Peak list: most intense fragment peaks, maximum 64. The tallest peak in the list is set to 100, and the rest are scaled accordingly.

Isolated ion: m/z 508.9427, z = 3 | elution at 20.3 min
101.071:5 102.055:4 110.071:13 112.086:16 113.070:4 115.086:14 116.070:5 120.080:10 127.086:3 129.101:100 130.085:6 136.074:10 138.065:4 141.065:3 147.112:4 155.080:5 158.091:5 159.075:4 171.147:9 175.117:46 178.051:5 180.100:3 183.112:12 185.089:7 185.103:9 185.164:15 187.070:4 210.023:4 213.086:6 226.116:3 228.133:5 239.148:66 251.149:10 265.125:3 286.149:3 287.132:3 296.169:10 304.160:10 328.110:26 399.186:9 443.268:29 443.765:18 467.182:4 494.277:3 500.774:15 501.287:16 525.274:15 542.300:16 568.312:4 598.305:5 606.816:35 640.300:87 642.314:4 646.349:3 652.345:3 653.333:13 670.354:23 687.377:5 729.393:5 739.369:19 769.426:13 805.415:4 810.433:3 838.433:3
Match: [+57.0215]-VRPDDVVQVRER 0.65
Precursor neutral mass: 1523.806 Da
Marked peaks:
101.071 5 immonium Q
102.055 4 immonium E
110.071 13 unassigned
112.086 16 immonium R-NH3
113.070 4 unassigned
115.086 14 unassigned
116.070 5 unassigned
120.080 10 unassigned
127.086 3 unassigned
129.101 100 a_1
130.085 6 unassigned
136.074 10 unassigned
138.065 4 unassigned
141.065 3 unassigned
147.112 4 unassigned
155.080 5 unassigned
158.091 5 y_1-NH3
159.075 4 unassigned
171.147 9 unassigned
175.117 46 y_1
178.051 5 unassigned
180.100 3 unassigned
183.112 12 unassigned
185.089 7 internal PD-CO
185.103 9 unassigned
185.164 15 unassigned
187.070 4 unassigned
210.023 4 unassigned
213.086 6 internal PD
226.116 3 unassigned
228.133 5 internal VQ
239.148 66 unassigned
251.149 10 unassigned
265.125 3 unassigned
286.149 3 y_2-H2O
287.132 3 y_2-NH3
296.169 10 b_2-NH3
304.160 10 y_2
328.110 26 internal PDD
399.186 9 unassigned
443.268 29 y_7++
443.765 18 unassigned
467.182 4 unassigned
494.277 3 unassigned
500.774 15 y_8++
501.287 16 unassigned
525.274 15 b_4
542.300 16 y_4-NH3
568.312 4 unassigned
598.305 5 y_10-NH3++
606.816 35 y_10++
640.300 87 b_5
642.314 4 unassigned
646.349 3 unassigned
652.345 3 unassigned
653.333 13 unassigned
670.354 23 y_5-NH3
687.377 5 y_5
729.393 5 unassigned
739.369 19 b_6
769.426 13 y_6-NH3
805.415 4 unassigned
810.433 3 unassigned
838.433 3 b_7

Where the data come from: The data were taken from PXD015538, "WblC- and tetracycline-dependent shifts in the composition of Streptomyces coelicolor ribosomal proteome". Sampled organism(s): Streptomyces coelicolor A3(2). Sample conditions: strain: A3(2); material: 70S ribosome fraction; genotype: wblC deletion mutant; treatment: tetracycline; dose: 0.25 µg/ml; time: 2 h. Proteolysis: trypsin. Fragmentation: HCD; instrument: Q Exactive.